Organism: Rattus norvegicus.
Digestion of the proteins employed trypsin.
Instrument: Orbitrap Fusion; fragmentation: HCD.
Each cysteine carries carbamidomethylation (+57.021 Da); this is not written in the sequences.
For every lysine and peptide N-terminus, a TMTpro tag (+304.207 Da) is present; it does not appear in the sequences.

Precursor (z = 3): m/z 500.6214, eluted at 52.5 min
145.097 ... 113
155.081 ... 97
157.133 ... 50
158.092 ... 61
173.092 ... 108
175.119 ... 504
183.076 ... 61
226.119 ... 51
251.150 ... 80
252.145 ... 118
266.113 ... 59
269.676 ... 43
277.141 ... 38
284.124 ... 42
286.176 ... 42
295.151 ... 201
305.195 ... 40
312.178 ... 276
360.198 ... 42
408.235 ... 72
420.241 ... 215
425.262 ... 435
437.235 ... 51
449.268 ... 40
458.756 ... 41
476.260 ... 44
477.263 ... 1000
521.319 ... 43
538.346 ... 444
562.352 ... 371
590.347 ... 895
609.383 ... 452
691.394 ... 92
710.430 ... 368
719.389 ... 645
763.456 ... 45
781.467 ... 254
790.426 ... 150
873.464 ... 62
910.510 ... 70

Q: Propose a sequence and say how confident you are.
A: DGLEATALLHR
Posterior probability: 99%

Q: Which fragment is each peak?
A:
175.12  y1
312.18  y2
425.26  y3
538.35  y4
269.68  y4++
609.38  y5
305.20  y5++
710.43  y6
781.47  y7
910.51  y8
420.24  b1
477.26  b2
590.35  b3
719.39  b4
790.43  b5
158.09  y1-NH3
295.15  y2-NH3
408.24  y3-NH3
521.32  y4-NH3
763.46  y7-H2O
873.46  b6-H2O
449.27  a2
562.35  a3
691.39  a4
145.10  internal AT-CO
155.08  internal AT-H2O
173.09  internal AT
251.15  internal LH
286.18  internal TAL

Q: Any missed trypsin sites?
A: None present.

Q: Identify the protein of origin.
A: Plexin-B2 (Plxnb2, A6K7K6), residues 379 to 389.

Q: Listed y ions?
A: y1, y2, y3, y4, y5, y6, y7 and y8.